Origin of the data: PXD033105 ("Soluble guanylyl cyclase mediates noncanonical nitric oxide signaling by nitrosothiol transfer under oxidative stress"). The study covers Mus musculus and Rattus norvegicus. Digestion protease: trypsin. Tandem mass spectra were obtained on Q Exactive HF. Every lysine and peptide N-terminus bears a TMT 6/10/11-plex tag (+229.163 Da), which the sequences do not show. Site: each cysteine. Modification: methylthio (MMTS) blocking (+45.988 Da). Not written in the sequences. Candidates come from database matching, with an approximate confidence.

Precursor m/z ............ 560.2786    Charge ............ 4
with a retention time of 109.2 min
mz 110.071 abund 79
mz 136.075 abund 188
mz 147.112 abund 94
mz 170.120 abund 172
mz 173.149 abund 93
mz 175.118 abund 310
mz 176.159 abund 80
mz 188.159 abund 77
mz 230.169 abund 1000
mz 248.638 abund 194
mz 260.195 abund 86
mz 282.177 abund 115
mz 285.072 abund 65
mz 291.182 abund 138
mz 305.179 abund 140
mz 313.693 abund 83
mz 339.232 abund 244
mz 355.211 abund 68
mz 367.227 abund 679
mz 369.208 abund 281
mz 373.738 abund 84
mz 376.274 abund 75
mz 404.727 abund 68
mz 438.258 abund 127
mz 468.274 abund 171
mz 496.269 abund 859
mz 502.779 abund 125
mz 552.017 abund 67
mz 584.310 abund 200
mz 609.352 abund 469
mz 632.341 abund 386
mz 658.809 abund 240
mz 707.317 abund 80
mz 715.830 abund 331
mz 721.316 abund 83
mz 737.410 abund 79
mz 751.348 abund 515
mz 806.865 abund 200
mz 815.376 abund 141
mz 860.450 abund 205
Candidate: HELQANCYEEVKDR - high, 99%
Mods: only the fixed ones | Calculated mass: 2237.0975 Da | Mass error: -5.4 ppm | Cleavages seen: 11 of 13 | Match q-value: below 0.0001
Fragment annotation: 175.118 y1 | 373.738 y4++ | 438.258 y5++ | 502.779 y6++ | 584.310 y7++ | 658.809 y8++ | 715.830 y9++ | 751.348 y10++ | 815.376 y11++ | 367.227 b1 | 496.269 b2 | 248.638 b2++ | 609.352 b3 | 305.179 b3++ | 737.410 b4 | 369.208 b4++ | 404.727 b5++ | 707.317 y9-NH3++ | 806.865 y11-NH3++ | 339.232 a1 | 468.274 a2 | 110.071 immonium H | 136.075 immonium Y | 230.169 whole tag